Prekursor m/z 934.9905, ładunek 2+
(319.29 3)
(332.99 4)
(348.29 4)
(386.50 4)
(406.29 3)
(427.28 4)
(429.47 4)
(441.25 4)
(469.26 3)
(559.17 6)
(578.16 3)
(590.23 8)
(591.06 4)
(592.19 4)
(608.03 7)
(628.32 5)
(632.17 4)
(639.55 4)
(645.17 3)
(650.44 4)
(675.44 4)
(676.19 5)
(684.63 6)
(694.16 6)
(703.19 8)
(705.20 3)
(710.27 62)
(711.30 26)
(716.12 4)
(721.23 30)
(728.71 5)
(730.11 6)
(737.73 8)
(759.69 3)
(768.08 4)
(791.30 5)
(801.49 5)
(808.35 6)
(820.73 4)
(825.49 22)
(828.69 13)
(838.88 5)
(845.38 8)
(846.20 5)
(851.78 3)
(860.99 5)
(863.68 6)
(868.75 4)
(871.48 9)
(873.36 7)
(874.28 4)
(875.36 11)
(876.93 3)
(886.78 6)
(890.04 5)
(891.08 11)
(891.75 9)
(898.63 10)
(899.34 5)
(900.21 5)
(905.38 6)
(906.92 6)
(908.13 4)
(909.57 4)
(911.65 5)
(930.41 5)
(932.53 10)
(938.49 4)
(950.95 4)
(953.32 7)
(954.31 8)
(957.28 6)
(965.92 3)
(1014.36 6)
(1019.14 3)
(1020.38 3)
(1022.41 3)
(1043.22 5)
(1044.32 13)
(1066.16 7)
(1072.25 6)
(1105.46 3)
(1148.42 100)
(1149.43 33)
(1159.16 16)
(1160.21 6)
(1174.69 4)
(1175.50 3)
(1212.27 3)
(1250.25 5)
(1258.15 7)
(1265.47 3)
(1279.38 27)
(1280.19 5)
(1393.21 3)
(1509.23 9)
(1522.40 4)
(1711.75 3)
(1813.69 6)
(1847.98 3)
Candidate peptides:
- FEEALMPLLDPPLEVR 99%
Formula: C86H137N19O25S; Calculated monoisotopic mass: 1867.9754 Da; Precursor error: -4.8 ppm; Share of listed intensity explained: 46%; Cleavages seen: 5 of 15; Residues the ladder does not order: F1-L5, P7-L8, P11-R16
Labelled peaks:
710.27 → y6
825.49 → y7
938.49 → y8
1148.42 → y10
1279.38 → y11
590.23 → b5
721.23 → b6
1044.32 → b9
1159.16 → b10
808.35 → y7-17
703.19 → b6-18
591.06 → b5 13C
711.30 → y6 13C
1149.43 → y10 13C
1160.21 → b10 13C
1280.19 → y11 13C

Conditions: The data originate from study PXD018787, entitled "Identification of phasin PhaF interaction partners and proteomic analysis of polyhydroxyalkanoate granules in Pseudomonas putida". The sample is from Pseudomonas putida KT2440. Conditions of this sample: strain: KT2440; material: soluble cell lysate, Ni-Sepharose eluate; treatment: His6-PhaF bait pull-down; medium: M63 nitrogen-limited minimal medium with 15 mM sodium octanoate; time: 24 hours; extract: Ni-Sepharose affinity elution. Digestion of the proteins employed trypsin. Fragmentation by CID; spectra measured on LTQ Orbitrap Velos. MS2 resolution: low (0.5 m/z tolerance).